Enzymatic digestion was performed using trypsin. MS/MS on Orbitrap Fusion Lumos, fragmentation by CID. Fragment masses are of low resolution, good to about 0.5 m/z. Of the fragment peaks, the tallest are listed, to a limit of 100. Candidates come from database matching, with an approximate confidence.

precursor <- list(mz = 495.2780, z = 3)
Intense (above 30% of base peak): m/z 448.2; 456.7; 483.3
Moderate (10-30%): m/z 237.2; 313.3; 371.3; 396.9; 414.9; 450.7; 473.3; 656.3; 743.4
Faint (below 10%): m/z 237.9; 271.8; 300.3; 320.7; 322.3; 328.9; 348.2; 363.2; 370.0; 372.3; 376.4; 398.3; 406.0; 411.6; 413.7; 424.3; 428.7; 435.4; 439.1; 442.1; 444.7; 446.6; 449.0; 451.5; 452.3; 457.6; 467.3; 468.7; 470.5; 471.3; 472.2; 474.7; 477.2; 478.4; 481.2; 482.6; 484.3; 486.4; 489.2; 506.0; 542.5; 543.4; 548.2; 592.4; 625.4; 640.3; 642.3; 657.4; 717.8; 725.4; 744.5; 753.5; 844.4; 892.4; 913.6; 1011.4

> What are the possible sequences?
[TMT6plex]-DVVLSTS[Phospho]PK[TMT6plex]
Estimated probability: 98%

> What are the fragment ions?
376.4 is y1, 473.3 is y2, 237.2 is y2 2+, 640.3 is y3, 371.3 is y4 2+, 414.9 is y5 2+, 471.3 is y6 2+, 543.4 is b3, 656.3 is b4, 328.9 is b4 2+, 743.4 is b5, 844.4 is b6, 271.8 is y3-H3PO4 2+, 322.3 is y4-H3PO4 2+, 725.4 is b5-H2O, 913.6 is b7-H3PO4, 657.4 is b4 M+1, 744.5 is b5 M+1

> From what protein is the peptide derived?
Ubiquitin carboxyl-terminal hydrolase 36 (USP36, Q9P275), residues 576 to 584.

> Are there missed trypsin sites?
The peptide contains none.